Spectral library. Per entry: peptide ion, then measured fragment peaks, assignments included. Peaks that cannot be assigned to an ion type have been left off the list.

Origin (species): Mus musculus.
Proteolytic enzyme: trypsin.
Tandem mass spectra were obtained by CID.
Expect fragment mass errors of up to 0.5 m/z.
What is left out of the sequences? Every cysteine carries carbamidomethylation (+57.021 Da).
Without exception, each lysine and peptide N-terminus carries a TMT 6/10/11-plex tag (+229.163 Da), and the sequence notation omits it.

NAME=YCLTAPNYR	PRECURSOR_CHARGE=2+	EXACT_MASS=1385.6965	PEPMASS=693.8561
m/z;intensidad;asignación
365.28;12;a_1
393.32;27;b_1
525.32;8;a_2
532.25;30;y_4-NH3
549.25;41;y_4
553.23;24;b_2
620.30;26;y_5
648.19;11;b_3-H2O
666.33;28;b_3
667.37;15;b_3+i
684.95;79;parent-H2O^2
721.34;28;y_6
767.31;52;b_4
810.38;10;a_5
820.39;16;b_5-H2O
834.47;23;y_7
838.34;100;b_5
839.42;13;b_5+i
994.50;60;y_8
1049.47;23;b_7
1212.55;17;b_8
How sure: secure

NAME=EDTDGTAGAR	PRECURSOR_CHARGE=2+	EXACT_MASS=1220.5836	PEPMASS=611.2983
m/z;intensidad;asignación
286.19;3;y_3-NH3
331.30;2;a_1
359.26;7;b_1
474.38;45;b_2
514.21;3;y_6-H2O
532.29;98;y_6
533.27;6;y_6+i
575.22;3;b_3
576.18;1;b_3+i
602.32;36;parent-H2O^2
647.16;2;y_7
690.30;100;b_4
748.33;42;y_8
848.33;6;b_6
863.27;9;y_9
919.37;10;b_7
976.33;6;b_8
1047.48;10;b_9
How sure: secure

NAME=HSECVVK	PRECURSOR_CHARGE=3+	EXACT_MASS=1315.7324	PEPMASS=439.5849
m/z;intensidad;asignación
292.25;11;b_3^2
358.33;9;y_1-H2O
359.45;3;y_1-H2O+i
367.69;25;y_4^2
372.20;72;b_4^2
376.32;100;y_1
421.69;99;b_5^2
423.40;9;y_5-H2O^2
471.26;27;b_6^2
475.23;93;y_2
476.32;9;y_2+i
555.27;4;a_3
574.21;16;y_3
575.23;3;y_3+i
583.23;16;b_3
How sure: secure

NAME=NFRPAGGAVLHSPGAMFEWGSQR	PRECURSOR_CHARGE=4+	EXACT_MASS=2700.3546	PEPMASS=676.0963
m/z;intensidad;asignación
390.17;3;y_3
447.21;9;y_4
450.73;18;b_11^3
479.72;59;b_12^3
550.43;7;b_9^2
554.86;23;b_15^3
598.50;34;b_16^3
607.05;40;b_10^2
633.47;94;y_11^2 or y_5
647.40;18;b_3
671.69;100;parent-H2O^4
690.54;28;b_18^3
719.11;66;b_12^2
762.11;11;y_6
763.07;4;y_6+i
831.35;2;b_15^2
897.18;3;b_16^2
909.24;15;y_7
910.29;8;y_7+i
1212.50;3;b_10
1213.51;2;b_10+i
1265.42;11;y_11
1266.45;10;y_11+i
How sure: secure

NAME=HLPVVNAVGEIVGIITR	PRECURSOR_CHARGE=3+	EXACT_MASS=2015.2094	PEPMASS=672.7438
m/z;intensidad;asignación
276.17;9;y_2
389.26;19;y_3
445.39;10;b_6^2
480.86;55;b_7^2
502.24;19;y_4
530.37;50;b_8^2
559.12;70;y_5
560.15;15;y_5+i
623.20;61;b_10^2
658.21;32;y_6
680.02;28;b_11^2
729.43;100;b_12^2
758.03;53;b_13^2
771.29;8;y_7
814.13;27;b_14^2
870.91;44;b_15^2
900.27;9;y_8
921.42;16;b_16^2
957.30;27;y_9
958.35;12;y_9+i
1056.47;6;y_10
How sure: secure